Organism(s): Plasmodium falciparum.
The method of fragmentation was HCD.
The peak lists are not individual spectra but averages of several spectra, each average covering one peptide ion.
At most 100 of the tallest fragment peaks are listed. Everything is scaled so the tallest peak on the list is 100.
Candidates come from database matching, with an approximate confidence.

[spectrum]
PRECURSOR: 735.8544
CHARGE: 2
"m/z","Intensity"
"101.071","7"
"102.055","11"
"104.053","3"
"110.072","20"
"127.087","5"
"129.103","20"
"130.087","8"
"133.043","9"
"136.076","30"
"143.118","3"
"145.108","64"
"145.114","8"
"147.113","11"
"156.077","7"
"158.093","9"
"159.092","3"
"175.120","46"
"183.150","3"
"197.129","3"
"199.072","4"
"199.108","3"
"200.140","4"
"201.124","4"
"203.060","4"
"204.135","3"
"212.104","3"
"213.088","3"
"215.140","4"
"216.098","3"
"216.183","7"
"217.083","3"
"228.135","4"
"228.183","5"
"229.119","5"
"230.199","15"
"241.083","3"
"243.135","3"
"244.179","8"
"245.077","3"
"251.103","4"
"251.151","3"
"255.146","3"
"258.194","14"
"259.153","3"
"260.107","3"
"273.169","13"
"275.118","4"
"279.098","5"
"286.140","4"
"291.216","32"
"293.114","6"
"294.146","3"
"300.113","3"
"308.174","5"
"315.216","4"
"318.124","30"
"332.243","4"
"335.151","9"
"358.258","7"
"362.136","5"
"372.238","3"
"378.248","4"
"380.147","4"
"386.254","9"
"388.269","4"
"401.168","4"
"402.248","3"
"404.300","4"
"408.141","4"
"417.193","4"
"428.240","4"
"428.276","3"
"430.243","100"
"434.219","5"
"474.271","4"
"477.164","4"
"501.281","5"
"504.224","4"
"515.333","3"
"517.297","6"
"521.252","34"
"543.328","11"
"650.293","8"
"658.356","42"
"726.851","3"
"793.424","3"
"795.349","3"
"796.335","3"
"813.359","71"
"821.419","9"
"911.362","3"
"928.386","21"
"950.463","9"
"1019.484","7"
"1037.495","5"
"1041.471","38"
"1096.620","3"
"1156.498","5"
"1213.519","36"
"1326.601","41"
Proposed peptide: (itraq4)-LGDIDYESVC(cam)R [99%]
Mods: an iTRAQ 4-plex tag on the N-terminus and carbamidomethylation on C10
Formula: C59[13C]3H99N16[15N]O22S
Monoisotopic mass: 1469.6942 Da
Intensity explained: 68%
Stretches of unproven order: none
Annotation:
175.120,y1
335.151,y2
434.219,y3
521.252,y4
650.293,y5
813.359,y6
928.386,y7
1041.471,y8
1156.498,y9
1213.519,y10
258.194,b1
315.216,b2
430.243,b3
543.328,b4
658.356,b5
821.419,b6
950.463,b7
1037.495,b8
158.093,y1-NH3
318.124,y2-NH3
417.193,y3-NH3
504.224,y4-NH3
795.349,y6-H2O
796.335,y6-NH3
911.362,y7-NH3
1019.484,b8-H2O
230.199,a1
402.248,a3
515.333,a4
793.424,a6
726.851,precursor-H2O^2
199.072,ES-H2O internal
201.124,DI-CO internal
217.083,ES internal
229.119,DI internal
251.103,DY-CO internal
260.107,VC(cam) internal
279.098,DY internal
286.140,GDI internal
293.114,YE internal
362.136,YES-H2O internal
380.147,YES internal
401.168,GDID internal
408.141,DYE internal
102.055,imm(E)
133.043,imm(C(cam))
136.076,imm(Y)
145.108,tag ion